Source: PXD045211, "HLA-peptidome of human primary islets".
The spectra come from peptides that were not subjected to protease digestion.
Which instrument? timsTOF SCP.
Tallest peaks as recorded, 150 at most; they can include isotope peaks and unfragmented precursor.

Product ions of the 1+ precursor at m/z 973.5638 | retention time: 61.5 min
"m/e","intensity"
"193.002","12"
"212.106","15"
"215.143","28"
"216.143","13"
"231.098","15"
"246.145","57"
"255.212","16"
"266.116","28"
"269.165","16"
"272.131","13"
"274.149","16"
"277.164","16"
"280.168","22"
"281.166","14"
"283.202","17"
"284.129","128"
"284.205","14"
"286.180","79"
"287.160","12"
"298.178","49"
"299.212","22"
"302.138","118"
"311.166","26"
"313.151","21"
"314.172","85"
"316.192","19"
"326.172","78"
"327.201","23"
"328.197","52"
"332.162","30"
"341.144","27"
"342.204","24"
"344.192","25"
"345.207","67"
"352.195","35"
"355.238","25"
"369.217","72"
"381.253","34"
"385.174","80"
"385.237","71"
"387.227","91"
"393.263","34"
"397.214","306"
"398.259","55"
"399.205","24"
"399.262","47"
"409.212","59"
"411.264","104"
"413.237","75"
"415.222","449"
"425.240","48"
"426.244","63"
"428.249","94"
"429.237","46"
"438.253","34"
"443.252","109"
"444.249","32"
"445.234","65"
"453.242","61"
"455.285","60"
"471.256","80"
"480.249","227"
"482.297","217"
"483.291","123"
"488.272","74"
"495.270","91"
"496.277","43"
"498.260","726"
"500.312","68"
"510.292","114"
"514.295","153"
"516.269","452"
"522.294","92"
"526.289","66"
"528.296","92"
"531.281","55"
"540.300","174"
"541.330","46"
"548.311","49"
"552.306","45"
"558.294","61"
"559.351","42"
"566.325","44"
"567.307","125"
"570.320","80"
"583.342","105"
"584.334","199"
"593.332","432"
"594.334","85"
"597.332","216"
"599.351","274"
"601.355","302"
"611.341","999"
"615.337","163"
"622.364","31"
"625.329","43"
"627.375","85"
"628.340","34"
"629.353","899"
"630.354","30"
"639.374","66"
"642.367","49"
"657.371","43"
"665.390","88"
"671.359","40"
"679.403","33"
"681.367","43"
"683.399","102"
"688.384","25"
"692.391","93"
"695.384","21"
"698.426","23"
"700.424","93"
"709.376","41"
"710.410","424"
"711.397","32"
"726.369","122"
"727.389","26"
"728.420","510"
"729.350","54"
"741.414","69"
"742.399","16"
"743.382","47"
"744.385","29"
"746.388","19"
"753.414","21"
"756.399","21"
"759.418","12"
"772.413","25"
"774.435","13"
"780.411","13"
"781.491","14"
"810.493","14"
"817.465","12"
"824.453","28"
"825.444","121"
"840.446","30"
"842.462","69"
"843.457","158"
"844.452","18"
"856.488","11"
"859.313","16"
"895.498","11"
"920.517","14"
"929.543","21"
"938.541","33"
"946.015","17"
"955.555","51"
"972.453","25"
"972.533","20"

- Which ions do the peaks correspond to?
  y2 +NL = 246.145; y3 +V = 345.207; y5 +TL = 559.351; y6 +E = 688.384; y7 +A = 759.418; b2 +TL = 215.143; b3 +A = 286.180; b4 +E = 415.222; b5 +T = 516.269; b6 +L = 629.353; b7 +V = 728.420; b8 +N = 842.462; y3-H2O = 327.201; y5-H2O = 541.330; y6-NH3 = 671.359; y7-H2O = 741.414; y7-NH3 = 742.399; b4-H2O = 397.214; b5-H2O = 498.260; b6-H2O = 611.341; b7-H2O = 710.410; b8-H2O = 824.453; b8-NH3 = 825.444; a4 = 387.227; a5 = 488.272; a6 = 601.355; a7 = 700.424; p-H2O = 955.555; internal-ET = 231.098; internal-AET-H2O = 284.129; internal-AET = 302.138; internal-LAE = 314.172; internal-TLVN = 428.249; internal-ETLV = 443.252; internal-ETLV 13C = 444.249; b6 13C = 630.354

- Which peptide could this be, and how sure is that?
  TLAETLVNL
ID confidence: very high
Next best: n/a

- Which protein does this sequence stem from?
  Serine/threonine-protein phosphatase 6 regulatory ankyrin repeat subunit C (ANKRD52, Q8NB46), residues 603 to 611.